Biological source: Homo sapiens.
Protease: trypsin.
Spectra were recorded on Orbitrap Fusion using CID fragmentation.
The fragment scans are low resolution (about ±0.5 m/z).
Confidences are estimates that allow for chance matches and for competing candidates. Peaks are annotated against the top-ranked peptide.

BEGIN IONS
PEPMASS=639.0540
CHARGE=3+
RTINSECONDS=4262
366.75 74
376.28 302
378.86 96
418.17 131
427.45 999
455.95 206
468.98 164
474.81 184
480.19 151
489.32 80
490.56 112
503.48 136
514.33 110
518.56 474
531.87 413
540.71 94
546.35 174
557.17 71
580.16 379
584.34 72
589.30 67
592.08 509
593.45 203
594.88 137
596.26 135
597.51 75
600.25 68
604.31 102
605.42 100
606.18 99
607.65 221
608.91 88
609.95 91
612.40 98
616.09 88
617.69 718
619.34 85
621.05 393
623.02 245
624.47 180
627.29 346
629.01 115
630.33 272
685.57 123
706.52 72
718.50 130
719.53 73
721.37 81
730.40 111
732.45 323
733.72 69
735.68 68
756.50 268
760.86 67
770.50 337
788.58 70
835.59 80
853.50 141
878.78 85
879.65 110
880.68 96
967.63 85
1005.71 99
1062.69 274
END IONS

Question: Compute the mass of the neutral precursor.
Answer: 1914.140 Da, where the mass equals 3 times (m/z − 1.00728).

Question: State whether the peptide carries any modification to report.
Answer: Yes, it is modified: a TMT 6/10/11-plex tag on the N-terminus, acetylation on K12 and a TMT 6/10/11-plex tag on K13.

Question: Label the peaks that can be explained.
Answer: 376.28 [y1 +K[TMT6plex]], 546.35 [y2 +K[Acetyl]], 756.50 [y4 +PL], 378.86 [y4++], 853.50 [y5 +P], 427.45 [y5++], 455.95 [y6++ +G], 967.63 [y7 +G], 718.50 [y11++], 706.52 [b4], 418.17 [b5++ +E], 474.81 [b6++ +L], 503.48 [b7++ +G], 531.87 [b8++ +G], 580.16 [b9++ +P], 629.01 [b10++ +P], 685.57 [b11++ +L], 770.50 [b12++ +K[Acetyl]]

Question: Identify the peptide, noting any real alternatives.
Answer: [TMT6plex]-LHPEELGGPPLK[Acetyl]K[TMT6plex]
P(correct): 0.99
Also possible: none in contention

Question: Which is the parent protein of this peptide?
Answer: NGFI-A-binding protein 2 (NAB2, Q15742), residues 365 to 377.

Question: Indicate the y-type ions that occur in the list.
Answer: y1, y2, y4, y5, y6, y7 and y11.

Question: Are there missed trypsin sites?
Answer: No, none.

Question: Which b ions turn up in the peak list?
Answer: b4, b5, b6, b7, b8, b9, b10, b11 and b12.